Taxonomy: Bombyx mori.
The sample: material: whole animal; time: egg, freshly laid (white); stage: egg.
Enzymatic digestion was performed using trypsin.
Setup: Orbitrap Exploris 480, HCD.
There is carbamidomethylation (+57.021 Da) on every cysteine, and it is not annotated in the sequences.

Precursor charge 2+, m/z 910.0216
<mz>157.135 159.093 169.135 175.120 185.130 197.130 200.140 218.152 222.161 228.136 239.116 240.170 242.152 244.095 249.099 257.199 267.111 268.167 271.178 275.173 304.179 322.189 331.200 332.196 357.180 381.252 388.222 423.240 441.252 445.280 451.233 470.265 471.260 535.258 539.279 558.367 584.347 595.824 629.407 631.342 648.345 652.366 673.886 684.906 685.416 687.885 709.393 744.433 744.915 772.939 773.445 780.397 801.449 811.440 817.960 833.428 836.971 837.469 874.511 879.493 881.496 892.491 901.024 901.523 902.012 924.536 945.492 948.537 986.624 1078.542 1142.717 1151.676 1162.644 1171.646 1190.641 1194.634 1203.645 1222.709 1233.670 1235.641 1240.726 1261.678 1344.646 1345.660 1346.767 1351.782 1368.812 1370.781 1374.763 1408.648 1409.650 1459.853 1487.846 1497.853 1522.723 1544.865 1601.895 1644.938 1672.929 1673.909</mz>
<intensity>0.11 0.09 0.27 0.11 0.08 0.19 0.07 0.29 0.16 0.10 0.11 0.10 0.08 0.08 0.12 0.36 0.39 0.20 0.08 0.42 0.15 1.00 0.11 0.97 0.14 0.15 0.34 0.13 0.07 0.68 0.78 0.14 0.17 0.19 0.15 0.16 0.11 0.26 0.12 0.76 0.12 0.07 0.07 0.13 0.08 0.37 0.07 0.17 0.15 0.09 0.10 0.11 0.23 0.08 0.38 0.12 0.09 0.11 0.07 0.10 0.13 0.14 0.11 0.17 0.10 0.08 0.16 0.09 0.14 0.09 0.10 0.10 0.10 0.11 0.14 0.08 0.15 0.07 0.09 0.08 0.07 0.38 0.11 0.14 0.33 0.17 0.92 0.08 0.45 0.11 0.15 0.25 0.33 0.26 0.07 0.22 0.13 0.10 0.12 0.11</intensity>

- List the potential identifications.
  ALHEPERPFLAILGGAK (confidence 99%)

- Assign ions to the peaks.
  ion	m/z
y_2	218.152
y_3	275.173
y_4	332.196
y_5	445.280
y_6	558.367
y_7	629.407
y_11	1142.717
y_13	1368.812
y_13++	684.906
y_14	1497.853
y_15++	817.960
y_16++	874.511
b_2	185.130
b_3	322.189
b_4	451.233
b_7	833.428
b_9++	539.279
b_10	1190.641
b_10++	595.824
b_11	1261.678
b_11++	631.342
b_12	1374.763
b_12++	687.885
b_13	1487.846
b_13++	744.433
b_14	1544.865
b_14++	772.939
b_15	1601.895
b_15++	801.449
b_16	1672.929
b_16++	836.971
y_2-H2O	200.140
y_13-NH3	1351.782
b_3-H2O	304.179
a_2	157.135
a_4	423.240
a_10	1162.644
a_12	1346.767
a_13	1459.853
a_16	1644.938
prec-H2O++	901.024
LGG internal	228.136
HE-CO internal	239.116
HE-H2O internal	249.099
HE internal	267.111
b_14++ M+1	773.445
b_16++ M+1	837.469
prec-H2O++ M+1	901.523